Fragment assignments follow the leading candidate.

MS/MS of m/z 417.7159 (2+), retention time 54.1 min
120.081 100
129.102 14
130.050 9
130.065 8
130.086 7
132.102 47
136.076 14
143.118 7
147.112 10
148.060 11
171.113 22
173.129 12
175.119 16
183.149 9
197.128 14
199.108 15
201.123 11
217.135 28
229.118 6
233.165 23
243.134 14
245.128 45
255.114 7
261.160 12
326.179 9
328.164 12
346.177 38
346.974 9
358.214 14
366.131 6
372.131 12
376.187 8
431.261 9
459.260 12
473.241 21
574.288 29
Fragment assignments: 120.081 -> immonium F | 132.102 -> y1 | 171.113 -> a2 | 199.108 -> b2 | 201.123 -> int LD-28 | 217.135 -> int PF-28 | 229.118 -> int LD | 233.165 -> int FL-28 | 243.134 -> y2-18 | 245.128 -> int PF | 261.160 -> int FL | 328.164 -> b3-18 | 346.177 -> b3 | 358.214 -> int PFL | 376.187 -> int FLD | 459.260 -> b4 | 473.241 -> int PFLD | 574.288 -> b5
Assignment: TPFLDEL
Est. probability: 95%
PTMs: none
Formula: C39H59N7O13
Monoisotopic mass: 833.4171 Da
Matched intensity: 71%
From protein: Cytochrome b-c1 complex subunit 2, mitochondrial (Uqcrc2, Q9DB77)
Taxon: Mus musculus
Termini: one end was not made by the enzyme
Order taken from the database: T1-P2

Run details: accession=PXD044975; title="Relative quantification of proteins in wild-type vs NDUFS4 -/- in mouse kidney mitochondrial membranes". The analysed material came from Mus musculus. The sample: material: kidney mitochondrial membranes; genotype: wild type; health: healthy; time: age 4-5 weeks. The peptides result from digestion with trypsin. Spectra were acquired by HCD fragmentation; the instrument was Q Exactive HF.